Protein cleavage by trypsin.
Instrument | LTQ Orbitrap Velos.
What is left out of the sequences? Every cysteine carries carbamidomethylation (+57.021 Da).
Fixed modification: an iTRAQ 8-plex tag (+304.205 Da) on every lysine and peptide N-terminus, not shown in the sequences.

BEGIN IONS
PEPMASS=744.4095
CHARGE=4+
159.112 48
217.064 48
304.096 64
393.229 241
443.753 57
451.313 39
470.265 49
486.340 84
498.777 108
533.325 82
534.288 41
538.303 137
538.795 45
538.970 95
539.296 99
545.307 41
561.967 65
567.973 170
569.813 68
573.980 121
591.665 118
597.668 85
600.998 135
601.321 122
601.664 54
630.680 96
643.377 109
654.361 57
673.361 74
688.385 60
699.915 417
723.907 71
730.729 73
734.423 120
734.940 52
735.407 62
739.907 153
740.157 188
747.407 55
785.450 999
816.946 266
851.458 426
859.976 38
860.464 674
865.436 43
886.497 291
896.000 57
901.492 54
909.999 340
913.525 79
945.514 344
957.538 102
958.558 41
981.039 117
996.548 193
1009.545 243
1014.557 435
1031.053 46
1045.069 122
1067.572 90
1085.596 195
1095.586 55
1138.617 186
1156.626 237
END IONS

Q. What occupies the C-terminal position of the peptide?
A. R, that is, arginine.

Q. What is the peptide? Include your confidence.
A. LDVDTARPLLSM[Oxidation]SVAAGATPSDLVVR
P(correct): 0.99
Next best: nothing close

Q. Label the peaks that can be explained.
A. 486.340 is y4; 785.450 is y7; 393.229 is y7²⁺; 886.497 is y8; 443.753 is y8²⁺; 957.538 is y9; 1014.557 is y10; 1085.596 is y11; 1156.626 is y12; 533.325 is b2; 747.407 is b4; 538.303 is b7²⁺; 643.377 is b9²⁺; 699.915 is b10²⁺; 816.946 is b12²⁺; 860.464 is b13²⁺; 909.999 is b14²⁺; 945.514 is b15²⁺; 981.039 is b16²⁺; 1009.545 is b17²⁺; 1045.069 is b18²⁺; 1095.586 is b19²⁺; 470.265 is y9-H2O²⁺; 996.548 is y10-H2O; 498.777 is y10-H2O²⁺; 1067.572 is y11-H2O; 534.288 is y11-H2O²⁺; 1138.617 is y12-H2O; 569.813 is y12-H2O²⁺; 901.492 is b6-H2O; 734.423 is b11-H2O²⁺; 851.458 is b13-H2O²⁺; 739.907 is prec-H2O⁴⁺; 740.157 is prec-NH3⁴⁺

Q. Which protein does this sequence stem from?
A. Uncharacterized protein (PHATR_46710, B5Y3J4), residues 431 to 456.

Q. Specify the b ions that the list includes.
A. b2, b4, b7, b9, b10, b12, b13, b14, b15, b16, b17, b18 and b19.